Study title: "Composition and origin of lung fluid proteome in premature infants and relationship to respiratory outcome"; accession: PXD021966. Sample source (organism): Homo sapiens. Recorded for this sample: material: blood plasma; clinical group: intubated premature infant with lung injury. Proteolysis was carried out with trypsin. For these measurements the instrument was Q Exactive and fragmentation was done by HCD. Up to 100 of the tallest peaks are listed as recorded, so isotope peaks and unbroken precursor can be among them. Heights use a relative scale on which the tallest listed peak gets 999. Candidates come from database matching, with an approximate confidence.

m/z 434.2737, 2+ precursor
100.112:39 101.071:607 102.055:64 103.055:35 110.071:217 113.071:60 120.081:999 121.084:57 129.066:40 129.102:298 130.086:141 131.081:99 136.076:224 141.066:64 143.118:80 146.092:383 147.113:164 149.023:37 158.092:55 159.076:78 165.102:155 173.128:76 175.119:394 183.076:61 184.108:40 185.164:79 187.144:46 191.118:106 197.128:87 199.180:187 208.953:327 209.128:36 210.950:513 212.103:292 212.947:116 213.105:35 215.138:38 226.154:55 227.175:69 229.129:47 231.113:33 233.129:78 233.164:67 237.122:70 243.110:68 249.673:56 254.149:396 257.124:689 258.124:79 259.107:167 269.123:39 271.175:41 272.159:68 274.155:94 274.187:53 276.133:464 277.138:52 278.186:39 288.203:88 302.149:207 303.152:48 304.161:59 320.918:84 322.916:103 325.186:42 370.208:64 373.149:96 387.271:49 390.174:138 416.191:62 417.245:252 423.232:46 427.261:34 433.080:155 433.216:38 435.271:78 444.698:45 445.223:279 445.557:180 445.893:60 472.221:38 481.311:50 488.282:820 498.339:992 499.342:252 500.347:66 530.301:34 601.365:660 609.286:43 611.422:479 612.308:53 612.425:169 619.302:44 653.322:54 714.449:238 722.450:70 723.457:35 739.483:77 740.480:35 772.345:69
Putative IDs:
1. (+57.02)-AQIPILR (confidence 0.90)
Modifications: carbamidomethylation on the N-terminus
Elemental formula: C39H70N12O10
Calculated monoisotopic mass: 866.5338 Da
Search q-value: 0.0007
Source protein: Apolipoprotein B-100 (APOB, P04114)
Measured neutral mass: 866.533 Da
Assigned peaks:
101.071	a1
129.066	b1
158.092	y1-NH3
175.119	y1
229.129	a2
249.673	y4(2+)
257.124	b2
258.124	b2 iso1
271.175	y2-NH3
288.203	y2
370.208	b3
481.311	y4-NH3
498.339	y4
499.342	y4 iso1
500.347	y4 iso2
611.422	y5
612.425	y5 iso1
722.450	y6-NH3
723.457	y6-NH3 iso1
739.483	y6
740.480	y6 iso1